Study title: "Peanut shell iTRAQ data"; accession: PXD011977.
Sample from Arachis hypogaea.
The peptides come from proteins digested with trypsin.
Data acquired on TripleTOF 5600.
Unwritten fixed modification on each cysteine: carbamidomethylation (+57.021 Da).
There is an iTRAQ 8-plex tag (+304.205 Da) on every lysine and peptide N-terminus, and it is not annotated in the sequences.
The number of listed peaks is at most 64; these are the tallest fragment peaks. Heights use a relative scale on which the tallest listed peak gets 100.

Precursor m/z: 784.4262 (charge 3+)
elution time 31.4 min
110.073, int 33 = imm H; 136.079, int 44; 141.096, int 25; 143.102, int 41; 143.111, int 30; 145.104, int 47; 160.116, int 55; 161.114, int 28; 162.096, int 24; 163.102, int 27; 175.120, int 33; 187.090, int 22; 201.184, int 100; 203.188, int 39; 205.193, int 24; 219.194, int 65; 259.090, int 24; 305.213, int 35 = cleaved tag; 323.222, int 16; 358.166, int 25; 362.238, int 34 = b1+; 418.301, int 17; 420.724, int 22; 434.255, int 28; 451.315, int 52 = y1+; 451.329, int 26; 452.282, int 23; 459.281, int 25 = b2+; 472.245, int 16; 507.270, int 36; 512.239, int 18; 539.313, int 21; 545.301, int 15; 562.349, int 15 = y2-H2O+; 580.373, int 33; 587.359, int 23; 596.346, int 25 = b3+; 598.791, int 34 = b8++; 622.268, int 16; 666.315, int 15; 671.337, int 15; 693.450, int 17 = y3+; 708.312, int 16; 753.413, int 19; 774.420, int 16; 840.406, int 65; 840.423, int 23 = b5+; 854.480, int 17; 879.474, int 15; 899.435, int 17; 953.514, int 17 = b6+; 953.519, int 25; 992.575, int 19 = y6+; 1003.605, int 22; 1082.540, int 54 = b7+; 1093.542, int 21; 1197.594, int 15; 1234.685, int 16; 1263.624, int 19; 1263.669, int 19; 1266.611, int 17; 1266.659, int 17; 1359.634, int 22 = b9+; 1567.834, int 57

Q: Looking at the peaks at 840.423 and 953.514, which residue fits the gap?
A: Difference 113.091, in line with leucine or isoleucine (L/I) (residue mass 113.084).

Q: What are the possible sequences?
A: {"GPHEDLENYLDAIEK": 0.99}